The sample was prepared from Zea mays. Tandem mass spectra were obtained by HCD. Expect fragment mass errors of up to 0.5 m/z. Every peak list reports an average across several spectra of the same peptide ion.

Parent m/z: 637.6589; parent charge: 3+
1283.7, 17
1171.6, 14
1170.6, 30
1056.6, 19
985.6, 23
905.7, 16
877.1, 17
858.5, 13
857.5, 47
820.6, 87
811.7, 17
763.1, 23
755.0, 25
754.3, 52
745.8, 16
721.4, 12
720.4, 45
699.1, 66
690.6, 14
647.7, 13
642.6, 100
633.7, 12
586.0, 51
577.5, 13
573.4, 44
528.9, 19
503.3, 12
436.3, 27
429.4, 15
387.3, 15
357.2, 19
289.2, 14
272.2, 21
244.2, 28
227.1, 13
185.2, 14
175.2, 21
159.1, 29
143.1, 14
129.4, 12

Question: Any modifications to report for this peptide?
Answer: No.

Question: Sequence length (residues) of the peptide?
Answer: 16 residues long.

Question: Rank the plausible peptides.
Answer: {"TGLDQLLNAQHFHFNR": "99%"}

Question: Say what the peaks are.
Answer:
mz,ion
159.1,b2
175.2,y1
244.2,a3
272.2,b3
289.2,y2
387.3,b4
429.4,y6++
436.3,y3
528.9,y8++
573.4,y4
586.0,y9++
642.6,y10++
699.1,y11++
720.4,y5
721.4,y5 iso1
763.1,y12++
811.7,y13-H2O++ or b14++
820.6,y13++
857.5,y6
858.5,y6 iso1
877.1,y14++
905.7,y15++
985.6,y7
1056.6,y8
1170.6,y9
1171.6,y9 iso1
1283.7,y10

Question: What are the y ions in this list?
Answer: y1, y2, y3, y4, y5, y6, y7, y8, y9, y10, y11, y12, y13, y14 and y15.

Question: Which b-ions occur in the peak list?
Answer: b2, b3 and b4.

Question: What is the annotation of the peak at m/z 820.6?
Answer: m/z 820.6 represents y13++, namely the last 13 residues (DQLLNAQHFHFNR), charge 2+.

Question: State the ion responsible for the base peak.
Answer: The ion y10++ gives the peak at m/z 642.6; it corresponds to the last 10 residues (LNAQHFHFNR), charge 2+.